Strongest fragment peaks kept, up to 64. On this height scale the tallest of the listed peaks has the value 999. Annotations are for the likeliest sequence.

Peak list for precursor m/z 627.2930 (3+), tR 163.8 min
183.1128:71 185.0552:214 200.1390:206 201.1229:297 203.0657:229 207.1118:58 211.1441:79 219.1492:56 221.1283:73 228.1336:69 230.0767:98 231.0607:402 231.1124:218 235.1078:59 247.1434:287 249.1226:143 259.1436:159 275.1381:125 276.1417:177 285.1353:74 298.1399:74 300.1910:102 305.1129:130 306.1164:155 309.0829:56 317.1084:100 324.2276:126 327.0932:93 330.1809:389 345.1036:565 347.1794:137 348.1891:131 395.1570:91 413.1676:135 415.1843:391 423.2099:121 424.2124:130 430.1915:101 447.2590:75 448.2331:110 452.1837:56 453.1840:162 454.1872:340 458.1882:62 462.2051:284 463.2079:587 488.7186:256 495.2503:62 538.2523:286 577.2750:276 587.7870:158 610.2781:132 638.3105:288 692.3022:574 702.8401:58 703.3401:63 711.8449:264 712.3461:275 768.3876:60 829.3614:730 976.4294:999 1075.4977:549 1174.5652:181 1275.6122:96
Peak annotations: {"448.23": "y4", "577.28": "y5", "692.30": "y6", "829.36": "y7", "415.18": "y7^2", "976.43": "y8", "488.72": "y8^2", "1075.50": "y9", "538.25": "y9^2", "1174.57": "y10", "587.79": "y10^2", "1275.61": "y11", "638.31": "y11^2", "711.84": "y12^2", "768.39": "y13^2", "231.06": "b2", "345.10": "b3", "458.19": "b4", "702.84": "y12-H2O^2", "327.09": "b3-H2O", "203.07": "a2", "317.11": "a3", "430.19": "a4", "183.11": "int. TV-H2O", "200.14": "int. NI-CO", "201.12": "int. TV", "219.15": "int. VF-CO", "221.13": "int. FT-CO", "228.13": "int. NI", "230.08": "int. DN", "231.11": "int. FT-H2O", "247.14": "int. VF", "249.12": "int. FT", "285.14": "int. FH", "300.19": "int. TVV", "330.18": "int. FTV-H2O", "348.19": "int. FTV", "447.26": "int. FTVV", "703.34": "y12-H2O^2 isotope", "712.35": "y12^2 isotope"}
Matches:
1) DDNIFTVVFHDEAMAR (confidence 99%)
Calculated monoisotopic mass: 1878.8570 Da; Precursor mass error: +0.1 ppm; Bond coverage: 11 of 15; Protein: Glutamyl-tRNA(Gln) amidotransferase subunit A (gatA, Q8KFQ4); Location: 36-51; Species: Chlorobaculum tepidum; Neutral mass: 1878.857 Da

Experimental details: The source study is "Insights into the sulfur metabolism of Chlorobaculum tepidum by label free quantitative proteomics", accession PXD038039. The biological material was derived from Chlorobaculum tepidum TLS. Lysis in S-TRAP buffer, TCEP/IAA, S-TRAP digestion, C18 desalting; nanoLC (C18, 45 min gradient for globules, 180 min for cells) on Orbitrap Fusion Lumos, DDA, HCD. Experimental condition: material: whole cell lysate; time: 20 hours post incubation. Digestion protease: trypsin. Note that fragmentation was by HCD.